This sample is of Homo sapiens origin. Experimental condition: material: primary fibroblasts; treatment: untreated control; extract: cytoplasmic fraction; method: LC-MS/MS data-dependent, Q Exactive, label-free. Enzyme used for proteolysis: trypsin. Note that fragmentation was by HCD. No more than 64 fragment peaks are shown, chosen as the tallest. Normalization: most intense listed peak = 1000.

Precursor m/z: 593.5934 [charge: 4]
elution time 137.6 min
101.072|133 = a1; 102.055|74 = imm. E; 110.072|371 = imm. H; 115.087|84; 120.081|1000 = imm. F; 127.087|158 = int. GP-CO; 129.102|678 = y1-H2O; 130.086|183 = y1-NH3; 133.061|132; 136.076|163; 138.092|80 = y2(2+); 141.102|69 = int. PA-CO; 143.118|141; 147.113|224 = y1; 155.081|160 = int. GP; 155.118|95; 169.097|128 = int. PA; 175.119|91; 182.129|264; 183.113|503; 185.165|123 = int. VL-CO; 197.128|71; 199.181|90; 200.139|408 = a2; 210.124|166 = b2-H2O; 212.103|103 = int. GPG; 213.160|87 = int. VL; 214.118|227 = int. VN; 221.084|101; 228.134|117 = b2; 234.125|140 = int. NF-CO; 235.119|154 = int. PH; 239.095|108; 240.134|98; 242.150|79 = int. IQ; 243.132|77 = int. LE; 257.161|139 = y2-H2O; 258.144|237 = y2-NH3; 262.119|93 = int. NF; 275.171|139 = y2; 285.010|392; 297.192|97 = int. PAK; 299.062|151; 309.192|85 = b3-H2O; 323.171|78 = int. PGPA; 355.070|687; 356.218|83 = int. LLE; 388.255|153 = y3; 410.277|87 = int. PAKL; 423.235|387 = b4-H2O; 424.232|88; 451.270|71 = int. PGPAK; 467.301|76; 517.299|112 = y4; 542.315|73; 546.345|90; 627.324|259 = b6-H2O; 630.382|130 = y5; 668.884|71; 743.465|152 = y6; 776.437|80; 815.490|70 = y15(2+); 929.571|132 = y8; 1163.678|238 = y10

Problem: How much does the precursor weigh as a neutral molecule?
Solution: In daltons, 2370.344, from (m/z − 1.00728) × 4.

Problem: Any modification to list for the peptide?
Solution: No, there is none to report.

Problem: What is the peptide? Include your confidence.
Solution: QVVNFGPGPAKLPHSVLLEIQK
P(correct): 0.99